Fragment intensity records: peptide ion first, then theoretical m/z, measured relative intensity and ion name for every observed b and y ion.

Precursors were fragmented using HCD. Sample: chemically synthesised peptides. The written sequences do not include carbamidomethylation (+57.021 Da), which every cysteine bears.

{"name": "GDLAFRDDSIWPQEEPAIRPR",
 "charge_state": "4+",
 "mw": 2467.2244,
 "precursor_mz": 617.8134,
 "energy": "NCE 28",
 "peaks": [[173.0557, 0.5, "b2"], [175.1190, 0.7, "y1"], [272.1717, 0.8, "y2"], [286.1397, 1.7, "b3"], [355.2270, 3.2, "y6^2"], [357.1768, 0.8, "b4"], [365.8683, 0.2, "y9^3"], [398.2193, 34.7, "y10^3"], [419.7483, 1.4, "y7^2"], [428.2728, 0.1, "y3"], [460.2457, 10.3, "y11^3"], [484.2696, 4.4, "y8^2"], [489.2198, 0.9, "b9^2"], [545.7618, 0.5, "b10^2"], [548.2989, 7.1, "y9^2"], [596.8253, 100.0, "y10^2"], [638.8015, 4.0, "b11^2"], [655.6694, 0.6, "y16^3"], [660.3464, 0.4, "b6"], [687.3279, 0.5, "b12^2"], [689.8649, 13.5, "y11^2"], [704.6922, 3.3, "y17^3"], [709.4468, 1.5, "y6"], [728.3713, 5.1, "y18^3"], [746.4070, 0.6, "y12^2"], [766.0659, 1.5, "y19^3"], [775.3734, 0.3, "b7"], [804.4083, 0.3, "y20^3"], [838.4894, 0.5, "y7"], [890.4003, 1.0, "b8"], [967.5320, 0.3, "y8"], [977.4323, 4.2, "b9"], [1090.5164, 15.2, "b10"], [1147.5636, 0.3, "b20^2"], [1276.5957, 3.8, "b11"]]}

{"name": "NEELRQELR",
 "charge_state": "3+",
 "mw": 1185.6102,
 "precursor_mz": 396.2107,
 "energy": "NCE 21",
 "peaks": [[175.1190, 2.1, "y1"], [244.0928, 10.0, "b2"], [273.1557, 0.7, "y4^2"], [288.2030, 13.6, "y2"], [351.2063, 26.1, "y5^2"], [373.1354, 2.6, "b3"], [407.7483, 87.9, "y6^2"], [417.2456, 5.4, "y3"], [472.2696, 100.0, "y7^2"], [536.7909, 49.3, "y8^2"], [545.3042, 7.9, "y4"]]}

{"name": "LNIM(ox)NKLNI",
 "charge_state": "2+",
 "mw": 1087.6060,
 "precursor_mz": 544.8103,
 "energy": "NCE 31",
 "peaks": [[132.1019, 24.0, "y1"], [228.1343, 100.0, "b2"], [246.1448, 15.6, "y2"], [341.2183, 13.2, "b3"], [487.3239, 9.9, "y4"], [488.2537, 20.1, "b4"], [601.3668, 21.0, "y5"], [730.3916, 22.6, "b6"], [748.4022, 41.1, "y6"], [843.4757, 14.3, "b7"], [861.4863, 32.0, "y7"], [975.5292, 8.4, "y8"]]}

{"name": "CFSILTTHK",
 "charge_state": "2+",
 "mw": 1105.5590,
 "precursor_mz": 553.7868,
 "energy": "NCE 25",
 "peaks": [[147.1128, 15.9, "y1"], [284.1717, 8.0, "y2"], [308.1064, 37.7, "b2"], [385.2194, 3.8, "y3"], [395.1384, 25.5, "b3"], [473.7715, 2.6, "y8^2"], [486.2671, 21.3, "y4"], [508.2224, 2.7, "b4"], [599.3511, 43.3, "y5"], [621.3065, 2.5, "b5"], [712.4352, 22.5, "y6"], [799.4672, 100.0, "y7"], [946.5356, 8.2, "y8"], [960.4608, 3.2, "b8"]]}

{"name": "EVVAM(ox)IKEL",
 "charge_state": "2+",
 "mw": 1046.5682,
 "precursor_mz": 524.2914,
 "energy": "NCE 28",
 "peaks": [[132.1019, 18.2, "y1"], [229.1183, 52.4, "b2"], [261.1445, 3.4, "y2"], [325.1831, 4.9, "y5^2"], [328.1867, 7.8, "b3"], [360.7017, 18.7, "y6^2"], [389.2395, 38.2, "y3"], [399.2238, 3.1, "b4"], [410.2359, 31.9, "y7^2"], [459.7701, 1.8, "y8^2"], [502.3235, 27.6, "y4"], [546.2592, 3.8, "b5"], [649.3589, 45.5, "y5"], [659.3433, 3.2, "b6"], [720.3961, 100.0, "y6"], [787.4382, 2.0, "b7"], [819.4645, 80.9, "y7"], [916.4808, 8.5, "b8"], [918.5328, 3.4, "y8"]]}

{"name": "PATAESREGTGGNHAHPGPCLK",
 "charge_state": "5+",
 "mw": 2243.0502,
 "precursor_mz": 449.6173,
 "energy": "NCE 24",
 "peaks": [[147.1128, 0.9, "y1"], [169.0972, 4.6, "b2"], [270.1427, 1.3, "y7^3"], [270.1448, 1.3, "b3"], [336.1809, 42.5, "y6^2"], [339.5080, 1.6, "y9^3"], [341.1819, 0.7, "b4"], [440.2289, 2.0, "y8^2"], [450.2145, 100.0, "b9^2"], [455.8763, 1.0, "b14^3"], [468.2263, 1.3, "y14^3"], [470.2245, 2.5, "b5"], [479.5553, 2.2, "b15^3"], [508.7584, 3.3, "y9^2"], [517.2803, 6.3, "y4"], [525.2416, 26.0, "b16^3"], [529.2491, 1.3, "b11^2"], [557.7598, 1.5, "b12^2"], [565.7798, 1.1, "y10^2"], [574.3018, 3.3, "y5"], [592.2849, 2.5, "y17^3"], [622.8013, 2.0, "y12^2"], [635.2991, 11.4, "y18^3"], [658.9781, 10.9, "y19^3"], [662.2941, 1.2, "b20^3"], [671.3545, 2.8, "y6"], [692.6607, 1.5, "y20^3"], [718.8293, 5.4, "b15^2"]]}

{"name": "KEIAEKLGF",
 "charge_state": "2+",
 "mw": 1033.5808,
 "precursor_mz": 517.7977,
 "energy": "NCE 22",
 "peaks": [[166.0863, 47.9, "y1"], [223.1077, 19.7, "y2"], [258.1448, 10.7, "b2"], [336.1918, 9.5, "y3"], [371.2289, 19.6, "b3"], [406.7475, 13.6, "b7^2"], [435.2582, 15.3, "b8^2"], [442.2660, 15.4, "b4"], [464.2867, 11.8, "y4"], [571.3086, 13.3, "b5"], [593.3293, 17.6, "y5"], [664.3665, 42.3, "y6"], [699.4036, 15.6, "b6"], [777.4505, 76.4, "y7"], [812.4876, 18.0, "b7"], [906.4931, 100.0, "y8"]]}

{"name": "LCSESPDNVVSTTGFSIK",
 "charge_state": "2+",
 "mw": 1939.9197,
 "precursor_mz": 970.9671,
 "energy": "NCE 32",
 "peaks": [[147.1128, 11.3, "y1"], [260.1969, 3.3, "y2"], [274.1220, 56.5, "b2"], [347.2289, 17.2, "y3"], [361.1540, 13.4, "b3"], [494.2973, 7.8, "y4"], [551.3188, 19.9, "y5"], [652.3665, 26.9, "y6"], [682.8564, 4.5, "y13^2"], [726.3724, 2.8, "y14^2"], [753.4141, 23.2, "y7"], [840.4462, 83.1, "y8"], [939.5146, 77.5, "y9"], [1038.5830, 18.2, "y10"], [1152.6259, 17.7, "y11"], [1267.6528, 8.9, "y12"], [1364.7056, 100.0, "y13"], [1451.7377, 27.7, "y14"], [1667.8123, 18.6, "y16"]]}